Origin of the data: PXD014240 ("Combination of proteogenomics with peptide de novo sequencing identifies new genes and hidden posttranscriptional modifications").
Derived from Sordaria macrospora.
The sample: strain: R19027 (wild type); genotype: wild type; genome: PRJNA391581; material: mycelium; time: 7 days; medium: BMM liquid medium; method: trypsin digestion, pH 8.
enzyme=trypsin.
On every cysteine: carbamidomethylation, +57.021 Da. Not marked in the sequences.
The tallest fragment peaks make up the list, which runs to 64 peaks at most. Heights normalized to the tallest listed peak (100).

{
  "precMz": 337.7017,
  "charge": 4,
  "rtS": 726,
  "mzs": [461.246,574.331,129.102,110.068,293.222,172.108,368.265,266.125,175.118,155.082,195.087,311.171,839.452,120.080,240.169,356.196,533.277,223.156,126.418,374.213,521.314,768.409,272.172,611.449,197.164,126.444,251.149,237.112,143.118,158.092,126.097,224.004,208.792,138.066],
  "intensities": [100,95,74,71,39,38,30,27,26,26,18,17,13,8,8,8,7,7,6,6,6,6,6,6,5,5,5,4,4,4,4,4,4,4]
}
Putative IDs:
* IKPGIAGHLSQAR 99%
PTMs: none
Calculated mass: 1346.7783 Da
Error: -0.4 ppm
Backbone bonds with an ion: 7 of 12
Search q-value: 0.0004
Organism: Sordaria macrospora
Observed mass: 1346.778 Da
Order not shown by the fragments: I1-I5, Q11-A12
Ions assigned: 461.246 -> y(4), 574.331 -> y(5), 266.125 -> internal AGH, 175.118 -> y(1), 839.452 -> y(8), 356.196 -> y(6) 2+, 374.213 -> y(3), 768.409 -> y(7), 158.092 -> y(1)-NH3